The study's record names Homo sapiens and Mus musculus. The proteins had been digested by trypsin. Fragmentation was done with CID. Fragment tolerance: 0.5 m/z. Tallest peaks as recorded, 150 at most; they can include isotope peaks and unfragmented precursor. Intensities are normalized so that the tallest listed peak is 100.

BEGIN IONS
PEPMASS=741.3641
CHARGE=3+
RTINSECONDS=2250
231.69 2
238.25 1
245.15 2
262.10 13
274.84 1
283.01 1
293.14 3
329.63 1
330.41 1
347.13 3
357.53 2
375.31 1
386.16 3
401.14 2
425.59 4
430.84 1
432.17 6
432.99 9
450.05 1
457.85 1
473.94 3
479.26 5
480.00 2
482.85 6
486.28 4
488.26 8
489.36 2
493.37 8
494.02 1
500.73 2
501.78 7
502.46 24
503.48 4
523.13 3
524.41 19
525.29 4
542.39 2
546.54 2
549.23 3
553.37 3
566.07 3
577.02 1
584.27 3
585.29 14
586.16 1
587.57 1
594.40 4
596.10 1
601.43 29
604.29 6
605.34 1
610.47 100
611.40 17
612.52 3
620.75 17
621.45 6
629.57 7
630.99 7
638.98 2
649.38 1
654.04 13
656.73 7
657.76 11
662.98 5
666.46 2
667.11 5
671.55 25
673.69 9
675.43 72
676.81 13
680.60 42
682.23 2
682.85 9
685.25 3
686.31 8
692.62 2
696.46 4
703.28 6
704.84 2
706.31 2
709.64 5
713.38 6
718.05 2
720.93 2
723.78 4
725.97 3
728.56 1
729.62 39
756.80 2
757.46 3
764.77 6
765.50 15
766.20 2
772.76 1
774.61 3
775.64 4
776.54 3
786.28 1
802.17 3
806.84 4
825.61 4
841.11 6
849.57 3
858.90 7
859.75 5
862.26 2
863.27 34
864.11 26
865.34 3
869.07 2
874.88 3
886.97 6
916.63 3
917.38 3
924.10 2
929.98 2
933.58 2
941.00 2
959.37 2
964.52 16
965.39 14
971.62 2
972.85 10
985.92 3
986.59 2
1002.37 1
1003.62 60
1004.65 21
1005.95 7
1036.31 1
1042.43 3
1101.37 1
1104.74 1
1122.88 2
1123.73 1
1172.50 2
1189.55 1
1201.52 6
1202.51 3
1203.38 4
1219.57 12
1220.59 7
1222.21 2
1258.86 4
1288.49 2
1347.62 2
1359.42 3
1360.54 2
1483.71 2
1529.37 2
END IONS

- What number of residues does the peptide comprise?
  Residue count: 20.

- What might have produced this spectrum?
    (tmt)-ASESAPSGSPSATPLEFDSR (99%)

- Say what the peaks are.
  [(610.47, "y11^2"), (675.43, "b5"), (1003.62, "b9"), (680.60, "b13^2"), (863.27, "y7"), (601.43, "y11-H2O^2"), (671.55, "b13-H2O^2"), (502.46, "b9^2"), (1004.65, "b9 iso1"), (524.41, "y4"), (620.75, "b12-H2O^2"), (964.52, "y8"), (765.50, "y15-H2O^2"), (585.29, "b11-H2O^2"), (262.10, "y2"), (654.04, "y12^2"), (1219.57, "y11"), (673.69, "y13-H2O^2 or y13-NH3^2"), (1220.59, "y11 iso1"), (604.29, "b4"), (525.29, "y4 iso1"), (774.61, "y15^2"), (916.63, "b8"), (725.97, "y14^2"), (605.34, "b4 iso1")]

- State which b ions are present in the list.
  b4, b5, b8, b9 and b13.